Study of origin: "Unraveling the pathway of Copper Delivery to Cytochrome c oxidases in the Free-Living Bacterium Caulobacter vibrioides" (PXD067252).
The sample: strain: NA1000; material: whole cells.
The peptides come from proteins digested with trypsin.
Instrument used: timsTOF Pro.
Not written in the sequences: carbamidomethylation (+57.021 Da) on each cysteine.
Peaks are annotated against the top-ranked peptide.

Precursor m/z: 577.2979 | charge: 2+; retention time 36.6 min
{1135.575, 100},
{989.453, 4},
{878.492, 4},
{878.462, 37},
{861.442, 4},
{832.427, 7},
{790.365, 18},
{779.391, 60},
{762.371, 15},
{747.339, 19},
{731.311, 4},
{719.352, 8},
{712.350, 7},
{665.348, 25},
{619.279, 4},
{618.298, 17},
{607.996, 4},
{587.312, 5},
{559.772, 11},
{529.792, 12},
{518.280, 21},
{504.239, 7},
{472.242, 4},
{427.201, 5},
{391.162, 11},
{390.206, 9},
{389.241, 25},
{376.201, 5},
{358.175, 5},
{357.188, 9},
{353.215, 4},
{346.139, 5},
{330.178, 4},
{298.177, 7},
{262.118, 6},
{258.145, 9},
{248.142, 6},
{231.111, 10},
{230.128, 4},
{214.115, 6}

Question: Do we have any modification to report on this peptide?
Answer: No modification to report.

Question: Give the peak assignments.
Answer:
248.142	a2
258.145	y2-H2O
262.118	int NF
357.188	b3-H2O
358.175	b3-NH3
389.241	y3
390.206	y6(2+)
391.162	int NFE
518.280	y4
618.298	b5-H2O
619.279	b5-NH3
665.348	y5
747.339	b6-H2O
762.371	y6-NH3
779.391	y6
861.442	y7-NH3
878.462	y7
989.453	b8-H2O

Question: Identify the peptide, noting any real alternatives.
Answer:
1. QFVNFELEK [0.99]

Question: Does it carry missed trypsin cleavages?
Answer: No missed cleavages.

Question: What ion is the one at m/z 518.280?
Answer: What appears at m/z 518.280 is y4, namely the last 4 residues (ELEK), charge 1+.